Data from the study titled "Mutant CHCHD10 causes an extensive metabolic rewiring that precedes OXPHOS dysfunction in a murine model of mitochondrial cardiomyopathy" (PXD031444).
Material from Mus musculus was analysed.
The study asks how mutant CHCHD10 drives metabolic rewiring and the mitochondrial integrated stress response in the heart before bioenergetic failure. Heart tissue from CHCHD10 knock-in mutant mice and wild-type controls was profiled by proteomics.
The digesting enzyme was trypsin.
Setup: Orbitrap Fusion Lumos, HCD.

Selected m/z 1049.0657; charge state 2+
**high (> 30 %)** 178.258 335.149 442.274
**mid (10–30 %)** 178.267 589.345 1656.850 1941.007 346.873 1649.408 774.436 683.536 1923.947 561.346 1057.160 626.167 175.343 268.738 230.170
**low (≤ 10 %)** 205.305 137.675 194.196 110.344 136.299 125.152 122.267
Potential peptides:
1) [+304.2071]-HFVGMLPEK[+304.2071]DC[+57.0215]R [90%]
Chemical formula: C80[13C]14H151N21[15N]4O24S2
Share of listed intensity explained: 27%
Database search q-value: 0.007
Protein: Destrin (Dstn, Q9R0P5)
Location: 70-81
Protein's organism: Mus musculus
Precursor neutral mass: 2096.117 Da
Order not fixed by the main ion series: V3-D10, C11-R12
Ion assignments: 335.149 (y2); 442.274 (b1); 561.346 (a2); 589.345 (b2); 774.436 (int. PEK[+304.2071]D)